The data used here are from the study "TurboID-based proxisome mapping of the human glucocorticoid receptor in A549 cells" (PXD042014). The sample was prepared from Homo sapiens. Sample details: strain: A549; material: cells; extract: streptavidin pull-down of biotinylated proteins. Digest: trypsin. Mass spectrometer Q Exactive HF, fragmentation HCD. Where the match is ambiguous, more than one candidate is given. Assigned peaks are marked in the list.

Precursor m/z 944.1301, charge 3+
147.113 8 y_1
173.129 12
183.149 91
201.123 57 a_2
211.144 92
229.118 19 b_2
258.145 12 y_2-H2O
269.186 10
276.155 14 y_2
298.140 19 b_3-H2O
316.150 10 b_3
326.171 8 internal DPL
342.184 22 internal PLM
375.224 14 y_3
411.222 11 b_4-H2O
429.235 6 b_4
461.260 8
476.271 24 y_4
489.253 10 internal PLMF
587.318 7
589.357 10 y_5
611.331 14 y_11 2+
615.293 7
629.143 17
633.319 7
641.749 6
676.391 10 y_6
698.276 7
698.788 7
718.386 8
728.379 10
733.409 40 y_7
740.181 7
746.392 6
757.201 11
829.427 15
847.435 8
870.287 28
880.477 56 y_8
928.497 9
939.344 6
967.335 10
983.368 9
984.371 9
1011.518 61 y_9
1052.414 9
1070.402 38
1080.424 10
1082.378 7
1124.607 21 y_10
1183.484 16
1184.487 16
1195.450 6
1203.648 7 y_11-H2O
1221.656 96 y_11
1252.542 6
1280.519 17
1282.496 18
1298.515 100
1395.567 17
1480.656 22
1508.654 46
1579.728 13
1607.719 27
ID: DISILQCHGDCDPLVPLMFGSLTVEK
P(correct): 0.99
Elemental formula: C124H200N30O39S3 | Calculated mass: 2829.3751 Da | Error: -2.3 ppm | Bond coverage: 14 of 25 | Species: Homo sapiens | Measured neutral mass: 2829.368 Da